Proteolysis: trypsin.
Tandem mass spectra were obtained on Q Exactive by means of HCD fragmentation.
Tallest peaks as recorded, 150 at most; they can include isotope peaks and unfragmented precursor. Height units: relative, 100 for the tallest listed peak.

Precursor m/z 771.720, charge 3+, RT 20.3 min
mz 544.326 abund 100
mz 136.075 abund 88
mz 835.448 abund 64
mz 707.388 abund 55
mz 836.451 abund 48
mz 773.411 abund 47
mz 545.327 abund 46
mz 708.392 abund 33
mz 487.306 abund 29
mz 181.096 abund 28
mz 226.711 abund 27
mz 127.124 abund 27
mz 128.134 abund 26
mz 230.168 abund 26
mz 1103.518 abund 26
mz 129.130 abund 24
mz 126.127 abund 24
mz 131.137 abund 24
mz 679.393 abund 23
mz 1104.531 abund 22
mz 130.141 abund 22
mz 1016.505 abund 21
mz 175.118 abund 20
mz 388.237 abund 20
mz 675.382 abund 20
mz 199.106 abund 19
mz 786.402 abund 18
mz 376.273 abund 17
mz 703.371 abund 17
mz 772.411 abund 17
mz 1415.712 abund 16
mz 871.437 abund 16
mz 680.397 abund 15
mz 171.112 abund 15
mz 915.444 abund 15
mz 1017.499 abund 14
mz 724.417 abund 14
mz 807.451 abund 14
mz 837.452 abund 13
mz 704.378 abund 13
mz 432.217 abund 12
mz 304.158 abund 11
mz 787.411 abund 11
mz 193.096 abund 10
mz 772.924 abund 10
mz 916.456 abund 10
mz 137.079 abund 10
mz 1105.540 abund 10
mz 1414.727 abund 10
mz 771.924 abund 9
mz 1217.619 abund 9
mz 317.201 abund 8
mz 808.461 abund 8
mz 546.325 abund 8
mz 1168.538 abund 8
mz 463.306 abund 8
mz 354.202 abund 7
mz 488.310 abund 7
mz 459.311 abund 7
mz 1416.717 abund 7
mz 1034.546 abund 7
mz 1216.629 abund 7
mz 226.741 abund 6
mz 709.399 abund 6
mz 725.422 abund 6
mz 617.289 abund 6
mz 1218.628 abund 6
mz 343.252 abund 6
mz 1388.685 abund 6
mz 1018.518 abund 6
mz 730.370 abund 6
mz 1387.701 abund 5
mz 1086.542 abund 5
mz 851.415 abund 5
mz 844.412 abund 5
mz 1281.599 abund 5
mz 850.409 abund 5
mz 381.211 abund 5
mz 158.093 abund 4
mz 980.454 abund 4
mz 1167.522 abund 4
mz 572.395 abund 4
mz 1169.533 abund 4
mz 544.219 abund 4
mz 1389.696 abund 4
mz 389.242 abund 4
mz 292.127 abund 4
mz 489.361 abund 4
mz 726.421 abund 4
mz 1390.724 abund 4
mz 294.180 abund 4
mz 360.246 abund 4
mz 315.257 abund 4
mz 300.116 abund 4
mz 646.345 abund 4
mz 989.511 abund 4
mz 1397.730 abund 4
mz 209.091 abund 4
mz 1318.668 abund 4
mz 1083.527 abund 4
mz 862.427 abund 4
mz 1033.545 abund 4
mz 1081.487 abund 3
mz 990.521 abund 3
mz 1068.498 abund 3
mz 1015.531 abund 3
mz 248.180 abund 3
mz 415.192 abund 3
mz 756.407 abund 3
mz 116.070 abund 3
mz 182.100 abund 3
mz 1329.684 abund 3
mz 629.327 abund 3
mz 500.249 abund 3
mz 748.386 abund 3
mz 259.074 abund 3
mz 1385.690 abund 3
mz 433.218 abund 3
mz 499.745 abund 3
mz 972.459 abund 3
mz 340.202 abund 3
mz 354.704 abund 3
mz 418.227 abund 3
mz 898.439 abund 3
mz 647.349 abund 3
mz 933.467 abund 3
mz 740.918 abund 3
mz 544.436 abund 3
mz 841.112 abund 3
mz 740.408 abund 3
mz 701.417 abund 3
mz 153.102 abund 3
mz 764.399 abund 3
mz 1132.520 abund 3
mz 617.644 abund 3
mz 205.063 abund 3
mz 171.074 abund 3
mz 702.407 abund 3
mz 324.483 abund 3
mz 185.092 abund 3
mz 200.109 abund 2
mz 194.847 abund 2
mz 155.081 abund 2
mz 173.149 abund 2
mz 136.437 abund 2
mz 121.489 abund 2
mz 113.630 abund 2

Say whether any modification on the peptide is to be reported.
Yes, as follows: a TMT 6/10/11-plex tag on the N-terminus and oxidation on M13.

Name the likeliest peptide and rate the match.
[TMT6plex]-SAVGYQPTLSTEM[Oxidation]GTLQER
Match confidence: confident
Other candidates: none close

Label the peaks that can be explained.
544.326 b4+, 136.075 imm(Y), 835.448 b6+, 707.388 b5+, 836.451 b6+ 13C, 545.327 b4+ 13C, 708.392 b5+ 13C, 487.306 b3+, 181.096 int PT-H2O, 127.124 reporter, 128.134 reporter, 230.168 cleaved tag, 1103.518 y10-CH4SO+, 129.130 reporter, 126.127 reporter, 131.137 reporter, 679.393 a5+, 1104.531 y10-CH4SO+ 13C, 130.141 reporter, 1016.505 y9-CH4SO+, 175.118 y1+, 388.237 b2+, 199.106 int PT, 786.402 y7-CH4SO+, 703.371 y6+, 1415.712 y13-CH4SO+ 13C, 680.397 a5+ 13C, 171.112 int AV, 915.444 y8-CH4SO+, 1017.499 y9-CH4SO+ 13C, 807.451 a6+, 837.452 b6+ 13C2, 704.378 y6+ 13C, 432.217 y3+, 304.158 y2+, 787.411 y7-CH4SO+ 13C, 916.456 y8-CH4SO+ 13C, 137.079 imm(Y) 13C, 1105.540 y10-CH4SO+ 13C2, 1414.727 y13-CH4SO+, 1217.619 b10-NH3+ 13C, 317.201 b1+, 808.461 a6+ 13C, 546.325 b4+ 13C2, 488.310 b3+ 13C, 459.311 a3+, 1416.717 y13-CH4SO+ 13C2, 1216.629 b10-NH3+, 709.399 b5+ 13C2, 1218.628 b10-NH3+ 13C2, 1018.518 y9-CH4SO+ 13C2, 850.409 y7+, 158.093 y1-NH3+, 1167.522 y10+, 389.242 b2+ 13C, 292.127 int YQ, 360.246 a2+, 646.345 y5+, 1033.545 b8+, 1015.531 b8-H2O+, 415.192 y3-NH3+, 182.100 int PT-H2O 13C, 629.327 y5-NH3+, 433.218 y3+ 13C, 647.349 y5+ 13C, 205.063 int M[Oxidation]G, 200.109 int PT 13C

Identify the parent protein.
ATP synthase subunit beta, chloroplastic (atpB, P19366), residues 294 to 312.

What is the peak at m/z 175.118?
m/z 175.118 is y1+: the last residue (R), charge 1+.

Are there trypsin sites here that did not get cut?
Missed cleavages: none.

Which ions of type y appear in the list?
y1, y2, y3, y5, y6, y7 and y10.